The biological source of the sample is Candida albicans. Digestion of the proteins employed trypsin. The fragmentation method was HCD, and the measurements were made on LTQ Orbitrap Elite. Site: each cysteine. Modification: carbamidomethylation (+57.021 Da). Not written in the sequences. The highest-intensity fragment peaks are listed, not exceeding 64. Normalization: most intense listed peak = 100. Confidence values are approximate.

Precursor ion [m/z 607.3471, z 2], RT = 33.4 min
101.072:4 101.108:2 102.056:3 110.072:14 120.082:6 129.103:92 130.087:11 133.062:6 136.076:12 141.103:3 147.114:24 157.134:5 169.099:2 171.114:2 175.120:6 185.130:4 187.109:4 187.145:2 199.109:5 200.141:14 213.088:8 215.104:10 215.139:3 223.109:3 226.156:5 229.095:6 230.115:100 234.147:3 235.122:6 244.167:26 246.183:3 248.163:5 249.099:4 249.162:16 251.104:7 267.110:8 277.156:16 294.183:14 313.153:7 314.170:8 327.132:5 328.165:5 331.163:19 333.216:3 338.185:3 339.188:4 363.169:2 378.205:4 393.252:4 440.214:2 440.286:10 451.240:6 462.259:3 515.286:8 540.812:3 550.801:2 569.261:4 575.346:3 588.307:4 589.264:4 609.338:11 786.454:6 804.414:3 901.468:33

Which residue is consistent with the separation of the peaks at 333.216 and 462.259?
With a residue mass of 129.043, glutamate (E) matches the gap of 129.043.

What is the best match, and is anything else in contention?
1. IAKPNDIESVK - 0.99

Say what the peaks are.
101.108 = imm(K), 102.056 = imm(E), 129.103 = y1-H2O, 130.087 = y1-NH3, 147.114 = y1, 157.134 = a2, 185.130 = b2, 246.183 = y2, 333.216 = y3, 393.252 = b4-NH3, 451.240 = y8^2, 462.259 = y4, 515.286 = y9^2, 550.801 = y10^2, 575.346 = y5, 804.414 = y7, 901.468 = y8

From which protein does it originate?
Acetylornithine aminotransferase, mitochondrial (ARG8, A0A1D8PM83), residues 219 to 229.

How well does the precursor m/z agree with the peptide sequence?
The theoretical value, m/z 607.3430, yields a relative error of +6.8 ppm.

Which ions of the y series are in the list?
y1, y2, y3, y4, y5, y7, y8, y9 and y10.